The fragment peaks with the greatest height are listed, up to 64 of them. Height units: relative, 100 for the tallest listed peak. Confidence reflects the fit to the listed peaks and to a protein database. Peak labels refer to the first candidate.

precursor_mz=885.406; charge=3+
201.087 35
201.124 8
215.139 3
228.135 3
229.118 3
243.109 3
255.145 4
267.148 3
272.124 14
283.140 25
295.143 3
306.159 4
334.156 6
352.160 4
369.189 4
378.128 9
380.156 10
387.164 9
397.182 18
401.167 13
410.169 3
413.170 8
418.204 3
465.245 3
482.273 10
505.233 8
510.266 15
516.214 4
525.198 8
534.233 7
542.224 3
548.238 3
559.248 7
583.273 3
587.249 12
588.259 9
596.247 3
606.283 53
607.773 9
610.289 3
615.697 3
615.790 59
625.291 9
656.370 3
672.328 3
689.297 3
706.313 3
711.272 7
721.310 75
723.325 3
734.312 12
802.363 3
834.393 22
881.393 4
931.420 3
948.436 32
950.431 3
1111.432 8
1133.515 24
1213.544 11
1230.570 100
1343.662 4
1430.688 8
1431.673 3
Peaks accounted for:
  418.204 y3 +NER
  505.233 y4 +S
  606.283 y5 +T
  721.310 y6 +D
  834.393 y7 +I
  948.436 y8 +N
  1133.515 y10 +GQ
  1230.570 y11 +P
  615.790 y11^2
  1343.662 y12 +L
  672.328 y12^2
  1430.688 y13 +S
  201.087 b2 +AE
  272.124 b3 +A
  401.167 b4 +E
  587.249 b5 +W
  734.312 b6 +F
  1111.432 b9 +FDD
  931.420 y8-NH3
  1213.544 y11-NH3
  559.248 a5
  201.124 IS internal
  228.135 NI internal
  229.118 DI internal
  243.109 QN internal
  267.148 FF-CO internal
  283.140 PGQ internal
  295.143 FF internal
  306.159 WF-CO internal
  334.156 WF internal
  378.128 FDD internal
  387.164 AEW internal
  397.182 PGQN internal
  410.169 FFD internal
  510.266 PGQNI internal
  525.198 FFDD internal
  534.233 AEWF internal
  596.247 WFFD internal
  625.291 PGQNID internal
Hits: {"AEAEWFFDDISLPGQNIDTSNER": "99%"}
Elemental formula: C116H168N30O42 | Explained intensity: 85% | Backbone bonds with an ion: 16 of 22 | Protein: Titin isoform X1 (ttn.1, A0AC58GHJ4) | Observed mass: 2653.196 Da | Order taken from the database: A1-E2, F7-D9, G14-Q15, N21-R23

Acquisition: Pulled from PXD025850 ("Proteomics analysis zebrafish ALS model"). Taxonomy: Danio rerio. Larvae lysed, TCA/acetone precipitation, urea, DTT reduction, iodoacetamide alkylation, trypsin digestion, C18 ZipTip cleanup; Easy-nLC II nanoLC on C18 column coupled to Q Exactive, data-dependent top17, 140 min gradient. Sample details: material: whole larvae; time: 6 days post fertilization. Peptides were produced with trypsin as the protease. Instrument | Q Exactive.